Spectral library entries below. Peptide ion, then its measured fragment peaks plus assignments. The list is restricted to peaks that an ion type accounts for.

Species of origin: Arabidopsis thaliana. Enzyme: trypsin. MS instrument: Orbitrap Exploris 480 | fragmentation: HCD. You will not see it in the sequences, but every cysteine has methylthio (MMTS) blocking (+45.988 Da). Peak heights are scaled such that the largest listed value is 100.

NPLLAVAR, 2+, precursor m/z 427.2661
529.347 / 100 y5+; 416.263 / 71 y4+; 642.431 / 38 y6+; 345.226 / 23 y3+; 308.161 / 19 b3-NH3+; 325.188 / 18 b3+; 183.150 / 16 internal-PL-CO; 175.120 / 14 y1+;
212.104 / 12 b2+; 211.145 / 11 internal-PL; 195.077 / 9 b2-NH3+; 370.245 / 9 y7++; 246.157 / 9 y2+; 184.109 / 7 a2+; 229.130 / 7 y2-NH3+; 307.178 / 5 b3-H2O+;
199.182 / 4 internal-LL-CO; 418.260 / 4 precursor-H2O++; 739.486 / 4 y7+; 512.318 / 3 y5-NH3+; 171.114 / 3 internal-AV; 158.093 / 3 y1-NH3+; 328.200 / 3 y3-NH3+; 324.229 / 3 internal-PLL;
284.198 / 3 internal-LAV; 227.177 / 2 internal-LL; 185.128 / 2 internal-LA; 157.134 / 2 internal-LA-CO
Confidence in the match: confident

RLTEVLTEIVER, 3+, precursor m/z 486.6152
599.353 / 100 b5+; 500.284 / 80 b4+; 516.314 / 77 y4+; 746.407 / 77 y6+; 712.436 / 58 b6+; 645.360 / 48 y5+; 403.231 / 39 y3+; 175.120 / 28 y1+;
304.163 / 28 y2+; 684.443 / 24 a6+; 480.613 / 24 precursor-H2O+++
Confidence in the match: confident

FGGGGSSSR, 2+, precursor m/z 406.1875
120.081 / 100 Imm-F; 664.302 / 61 y8+; 607.281 / 37 y7+; 205.098 / 15 b2+; 177.103 / 11 a2+; 175.119 / 9 y1+; 550.259 / 7 y6+; 493.240 / 6 y5+;
436.217 / 4 y4+; 646.292 / 3 y8-H2O+; 397.183 / 2 precursor-H2O++
Confidence in the match: confident

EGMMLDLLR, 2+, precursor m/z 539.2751
629.400 / 100 y5+; 516.314 / 91 y4+; 760.440 / 72 y6+; 175.119 / 38 y1+; 300.102 / 36 b3-H2O+; 401.288 / 34 y3+; 187.072 / 29 b2+; 169.062 / 16 b2-H2O+;
318.113 / 13 b3+; 288.204 / 12 y2+; 159.077 / 12 a2+; 431.143 / 9 b4-H2O+; 360.160 / 9 internal-MLD; 948.500 / 6 y8+; 342.203 / 5 internal-LDL; 530.270 / 5 precursor-H2O++;
466.241 / 4 y8-NH3++; 290.116 / 4 a3+
Confidence in the match: confident